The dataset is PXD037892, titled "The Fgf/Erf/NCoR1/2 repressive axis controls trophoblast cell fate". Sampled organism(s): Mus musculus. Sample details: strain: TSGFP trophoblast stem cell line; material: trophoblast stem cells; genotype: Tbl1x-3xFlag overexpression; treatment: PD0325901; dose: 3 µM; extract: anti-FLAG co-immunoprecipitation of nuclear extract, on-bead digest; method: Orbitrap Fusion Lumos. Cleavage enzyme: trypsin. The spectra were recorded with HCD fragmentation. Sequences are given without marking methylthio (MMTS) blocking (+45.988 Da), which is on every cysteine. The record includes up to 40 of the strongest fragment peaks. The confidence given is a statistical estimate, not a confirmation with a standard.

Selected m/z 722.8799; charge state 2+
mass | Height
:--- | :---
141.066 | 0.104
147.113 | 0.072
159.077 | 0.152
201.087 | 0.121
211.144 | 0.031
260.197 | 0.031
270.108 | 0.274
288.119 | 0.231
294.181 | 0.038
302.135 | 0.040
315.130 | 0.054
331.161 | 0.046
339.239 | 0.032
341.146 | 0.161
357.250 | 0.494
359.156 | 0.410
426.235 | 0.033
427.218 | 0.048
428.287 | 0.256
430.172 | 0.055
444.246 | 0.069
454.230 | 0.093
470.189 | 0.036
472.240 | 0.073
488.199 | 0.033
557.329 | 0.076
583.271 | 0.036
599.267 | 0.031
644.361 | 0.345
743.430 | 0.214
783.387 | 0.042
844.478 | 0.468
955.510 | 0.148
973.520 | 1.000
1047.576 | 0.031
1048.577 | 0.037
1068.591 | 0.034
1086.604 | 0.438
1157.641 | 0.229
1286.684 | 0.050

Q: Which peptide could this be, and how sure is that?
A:
#1 GTEAIETVSEAPLK - 99%

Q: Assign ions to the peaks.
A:
| m/z | ion |
|---|---|
| 141.066 | b2-H2O |
| 147.113 | y1 |
| 159.077 | b2 |
| 201.087 | int. EA |
| 211.144 | int. PL |
| 260.197 | y2 |
| 270.108 | b3-H2O |
| 288.119 | b3 |
| 302.135 | int. TEA |
| 331.161 | a4 |
| 339.239 | y3-H2O |
| 341.146 | b4-H2O |
| 357.250 | y3 |
| 359.156 | b4 |
| 428.287 | y4 |
| 444.246 | a5 |
| 454.230 | b5-H2O |
| 472.240 | b5 |
| 557.329 | y5 |
| 583.271 | b6-H2O |
| 644.361 | y6 |
| 743.430 | y7 |
| 783.387 | b8-H2O |
| 844.478 | y8 |
| 955.510 | y9-H2O |
| 973.520 | y9 |
| 1068.591 | y10-H2O |
| 1086.604 | y10 |
| 1157.641 | y11 |
| 1286.684 | y12 |

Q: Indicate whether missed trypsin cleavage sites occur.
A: No site was missed.

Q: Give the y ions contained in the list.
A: y1, y2, y3, y4, y5, y6, y7, y8, y9, y10, y11 and y12.

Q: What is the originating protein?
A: Nuclear receptor corepressor 2 (Ncor2, Q9WU42), residues 879 to 892.